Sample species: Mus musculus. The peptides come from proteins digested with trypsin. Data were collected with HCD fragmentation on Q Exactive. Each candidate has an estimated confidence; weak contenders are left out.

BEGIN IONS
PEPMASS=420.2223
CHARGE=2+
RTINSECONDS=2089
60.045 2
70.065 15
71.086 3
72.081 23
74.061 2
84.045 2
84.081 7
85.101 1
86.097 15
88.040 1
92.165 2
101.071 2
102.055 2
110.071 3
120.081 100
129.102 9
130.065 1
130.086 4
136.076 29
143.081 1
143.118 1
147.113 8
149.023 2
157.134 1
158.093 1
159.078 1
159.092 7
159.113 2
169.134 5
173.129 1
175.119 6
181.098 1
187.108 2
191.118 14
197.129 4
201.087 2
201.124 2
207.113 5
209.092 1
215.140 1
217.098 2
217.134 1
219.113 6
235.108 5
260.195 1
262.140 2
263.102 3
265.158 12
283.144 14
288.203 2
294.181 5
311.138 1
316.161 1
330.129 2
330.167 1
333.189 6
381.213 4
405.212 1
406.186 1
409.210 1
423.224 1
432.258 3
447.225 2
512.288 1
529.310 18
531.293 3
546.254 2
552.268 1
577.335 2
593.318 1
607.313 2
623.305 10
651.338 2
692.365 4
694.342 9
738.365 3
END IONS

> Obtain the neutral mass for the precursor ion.
838.430 Da, calculated as (m/z − 1.00728) × 2.

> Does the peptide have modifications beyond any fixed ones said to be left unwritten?
No modification to report.

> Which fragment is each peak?
y_1 175.119
y_3 333.189
y_4 432.258
y_5 529.310
y_5^2 265.158
y_6 692.365
b_2 311.138
y_1-NH3 158.093
y_3-NH3 316.161
y_5-NH3 512.288
a_2 283.144
internal-SA 159.078
internal-VS-CO 159.113
internal-PV-CO 169.134
internal-VS 187.108
internal-PV 197.129
internal-YPVS 447.225
S immonium 60.045
P immonium 70.065
V immonium 72.081
F immonium 120.081
Y immonium 136.076

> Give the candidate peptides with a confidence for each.
- FYPVSAR [high]